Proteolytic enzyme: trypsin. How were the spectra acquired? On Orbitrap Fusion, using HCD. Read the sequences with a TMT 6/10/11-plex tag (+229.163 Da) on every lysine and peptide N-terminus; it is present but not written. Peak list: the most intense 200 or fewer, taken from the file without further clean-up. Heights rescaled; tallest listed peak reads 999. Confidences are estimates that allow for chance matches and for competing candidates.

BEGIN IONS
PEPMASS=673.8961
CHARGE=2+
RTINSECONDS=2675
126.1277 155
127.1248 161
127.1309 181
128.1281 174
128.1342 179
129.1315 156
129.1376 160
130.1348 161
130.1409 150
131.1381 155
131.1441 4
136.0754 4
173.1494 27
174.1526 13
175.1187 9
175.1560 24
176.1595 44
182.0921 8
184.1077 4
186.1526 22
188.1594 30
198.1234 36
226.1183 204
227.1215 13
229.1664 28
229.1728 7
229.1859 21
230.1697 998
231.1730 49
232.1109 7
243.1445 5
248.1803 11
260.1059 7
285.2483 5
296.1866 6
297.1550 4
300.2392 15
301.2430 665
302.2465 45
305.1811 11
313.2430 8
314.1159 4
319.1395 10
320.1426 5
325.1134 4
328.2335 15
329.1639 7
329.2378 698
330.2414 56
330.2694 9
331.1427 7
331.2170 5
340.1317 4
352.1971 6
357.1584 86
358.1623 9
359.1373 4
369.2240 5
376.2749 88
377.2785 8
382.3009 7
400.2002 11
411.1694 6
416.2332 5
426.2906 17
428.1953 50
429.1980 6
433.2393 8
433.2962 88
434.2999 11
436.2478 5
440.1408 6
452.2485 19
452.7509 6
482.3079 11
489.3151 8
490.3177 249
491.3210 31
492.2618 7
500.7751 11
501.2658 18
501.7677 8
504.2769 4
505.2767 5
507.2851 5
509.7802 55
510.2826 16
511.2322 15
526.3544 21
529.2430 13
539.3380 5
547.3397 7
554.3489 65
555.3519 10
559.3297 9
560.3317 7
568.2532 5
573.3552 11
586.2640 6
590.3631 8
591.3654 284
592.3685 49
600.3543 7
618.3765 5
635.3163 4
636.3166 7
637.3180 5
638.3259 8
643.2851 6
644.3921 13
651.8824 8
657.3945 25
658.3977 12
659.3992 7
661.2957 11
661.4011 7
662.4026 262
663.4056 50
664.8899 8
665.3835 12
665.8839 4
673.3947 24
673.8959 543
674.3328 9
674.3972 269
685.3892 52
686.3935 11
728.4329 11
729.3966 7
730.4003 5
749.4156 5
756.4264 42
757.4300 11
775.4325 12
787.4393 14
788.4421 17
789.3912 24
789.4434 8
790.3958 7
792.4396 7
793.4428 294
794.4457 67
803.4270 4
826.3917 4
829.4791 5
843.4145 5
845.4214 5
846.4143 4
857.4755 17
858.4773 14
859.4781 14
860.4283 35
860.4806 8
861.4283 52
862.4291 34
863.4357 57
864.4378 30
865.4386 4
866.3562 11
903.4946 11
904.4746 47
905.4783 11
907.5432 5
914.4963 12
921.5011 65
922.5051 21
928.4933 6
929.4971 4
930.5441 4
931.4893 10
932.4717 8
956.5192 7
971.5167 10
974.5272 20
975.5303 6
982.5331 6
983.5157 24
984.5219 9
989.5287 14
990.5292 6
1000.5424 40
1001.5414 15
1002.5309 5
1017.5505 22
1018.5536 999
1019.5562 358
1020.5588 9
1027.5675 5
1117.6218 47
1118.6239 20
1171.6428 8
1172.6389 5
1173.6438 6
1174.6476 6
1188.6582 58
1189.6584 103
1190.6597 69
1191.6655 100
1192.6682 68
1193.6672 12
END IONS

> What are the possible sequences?
VPQMATGGK, 99%

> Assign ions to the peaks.
126.1277 is reporter | 127.1248 is reporter | 127.1309 is reporter | 128.1281 is reporter | 128.1342 is reporter | 129.1315 is reporter | 129.1376 is reporter | 130.1348 is reporter | 130.1409 is reporter | 131.1381 is reporter | 131.1441 is reporter | 198.1234 is PQ-CO internal | 226.1183 is PQ internal | 227.1215 is PQ internal M+1 | 230.1697 is whole tag | 231.1730 is whole tag M+1 | 232.1109 is QM-CO internal | 260.1059 is QM internal | 296.1866 is y(4) 2+ | 301.2430 is a(1) | 302.2465 is a(1) M+1 | 329.2378 is b(1) | 330.2414 is b(1) M+1 | 331.1427 is QMA internal | 357.1584 is PQM internal | 358.1623 is PQM internal M+1 | 376.2749 is y(1) | 377.2785 is y(1) M+1 | 426.2906 is b(2) | 428.1953 is PQMA internal | 429.1980 is PQMA internal M+1 | 433.2962 is y(2) | 434.2999 is y(2) M+1 | 452.2485 is y(7)-H2O 2+ | 452.7509 is y(7)-H2O 2+ M+1 | 490.3177 is y(3) | 491.3210 is y(3) M+1 | 500.7751 is y(8)-H2O 2+ | 501.2658 is y(8)-NH3 2+ | 501.7677 is y(8)-NH3 2+ M+1 | 509.7802 is y(8) 2+ | 510.2826 is y(8) 2+ M+1 | 526.3544 is a(3) | 529.2430 is PQMAT internal | 554.3489 is b(3) | 555.3519 is b(3) M+1 | 573.3552 is y(4)-H2O | 586.2640 is PQMATG internal | 591.3654 is y(4) | 592.3685 is y(4) M+1 | 644.3921 is y(5)-H2O | 657.3945 is a(4) | 658.3977 is a(4) M+1 | 659.3992 is a(4) M+2 | 662.4026 is y(5) | 663.4056 is y(5) M+1 | 664.8899 is parent-H2O 2+ | 665.3835 is parent-NH3 2+ | 665.8839 is parent-NH3 2+ M+1 | 673.8959 is parent 2+ | 674.3972 is parent 2+ M+1 | 685.3892 is b(4) | 686.3935 is b(4) M+1 | 728.4329 is a(5) | 756.4264 is b(5) | 757.4300 is b(5) M+1 | 775.4325 is y(6)-H2O | 793.4428 is y(6) | 794.4457 is y(6) M+1 | 829.4791 is a(6) | 857.4755 is b(6) | 858.4773 is b(6) M+1 | 859.4781 is b(6) M+2 | 860.4806 is b(6) M+3 | 903.4946 is y(7)-H2O | 904.4746 is y(7)-NH3 | 905.4783 is y(7)-NH3 M+1 | 914.4963 is b(7) | 921.5011 is y(7) | 922.5051 is y(7) M+1 | 971.5167 is b(8) | 1000.5424 is y(8)-H2O | 1001.5414 is y(8)-H2O M+1 | 1018.5536 is y(8) | 1019.5562 is y(8) M+1 | 1020.5588 is y(8) M+2

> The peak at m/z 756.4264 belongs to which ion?
Assignment for m/z 756.4264: b(5), i.e. the first 5 residues (VPQMA), charge 1+.

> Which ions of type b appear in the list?
b1, b2, b3, b4, b5, b6, b7 and b8.

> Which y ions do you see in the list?
y1, y2, y3, y4, y5, y6, y7 and y8.